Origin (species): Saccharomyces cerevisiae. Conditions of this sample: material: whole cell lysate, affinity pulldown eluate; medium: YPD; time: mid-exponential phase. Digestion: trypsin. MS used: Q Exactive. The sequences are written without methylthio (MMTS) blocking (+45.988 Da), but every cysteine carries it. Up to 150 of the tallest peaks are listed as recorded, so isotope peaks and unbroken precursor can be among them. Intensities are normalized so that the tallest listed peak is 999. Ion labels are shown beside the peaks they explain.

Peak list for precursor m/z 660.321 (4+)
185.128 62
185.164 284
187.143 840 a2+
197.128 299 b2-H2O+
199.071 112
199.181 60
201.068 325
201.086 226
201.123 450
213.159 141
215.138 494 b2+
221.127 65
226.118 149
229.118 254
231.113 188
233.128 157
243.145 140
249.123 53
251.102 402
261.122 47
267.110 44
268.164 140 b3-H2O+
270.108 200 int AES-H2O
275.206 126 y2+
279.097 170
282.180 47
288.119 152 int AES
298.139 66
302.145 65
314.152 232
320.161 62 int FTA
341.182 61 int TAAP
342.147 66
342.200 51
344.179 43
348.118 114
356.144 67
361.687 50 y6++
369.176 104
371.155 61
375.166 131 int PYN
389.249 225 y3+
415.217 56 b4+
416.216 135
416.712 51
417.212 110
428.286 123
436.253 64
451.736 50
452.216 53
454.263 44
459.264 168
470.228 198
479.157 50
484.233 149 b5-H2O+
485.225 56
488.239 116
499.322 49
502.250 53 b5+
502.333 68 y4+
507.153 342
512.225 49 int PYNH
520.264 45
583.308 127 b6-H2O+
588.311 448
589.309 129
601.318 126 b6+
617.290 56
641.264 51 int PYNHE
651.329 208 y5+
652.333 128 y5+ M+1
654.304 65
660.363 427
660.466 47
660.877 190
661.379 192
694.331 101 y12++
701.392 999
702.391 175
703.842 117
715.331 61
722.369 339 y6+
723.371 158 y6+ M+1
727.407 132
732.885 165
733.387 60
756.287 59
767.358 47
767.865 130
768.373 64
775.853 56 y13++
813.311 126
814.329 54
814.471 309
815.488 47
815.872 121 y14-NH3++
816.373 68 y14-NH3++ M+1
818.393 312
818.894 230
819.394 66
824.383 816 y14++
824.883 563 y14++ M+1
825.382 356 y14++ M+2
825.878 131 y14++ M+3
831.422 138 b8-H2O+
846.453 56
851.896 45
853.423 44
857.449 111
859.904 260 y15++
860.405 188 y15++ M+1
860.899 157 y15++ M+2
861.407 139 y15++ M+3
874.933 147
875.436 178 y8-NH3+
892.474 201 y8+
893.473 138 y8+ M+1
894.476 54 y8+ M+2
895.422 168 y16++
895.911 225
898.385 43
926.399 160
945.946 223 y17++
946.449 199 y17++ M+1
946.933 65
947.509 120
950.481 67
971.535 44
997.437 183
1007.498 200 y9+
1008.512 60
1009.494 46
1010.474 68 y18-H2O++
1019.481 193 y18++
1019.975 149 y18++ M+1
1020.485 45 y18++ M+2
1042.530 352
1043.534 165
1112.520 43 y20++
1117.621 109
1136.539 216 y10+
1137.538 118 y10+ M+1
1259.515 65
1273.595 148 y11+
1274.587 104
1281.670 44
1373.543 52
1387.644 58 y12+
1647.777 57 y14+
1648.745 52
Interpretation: ITAESVFTAAPYNHEN(deam)GIACINKK
ID confidence: 99%
Mods: deamidation on N16; Theoretical neutral mass: 2637.2567 Da; Backbone bonds with an ion: 19 of 23; Organism: Saccharomyces cerevisiae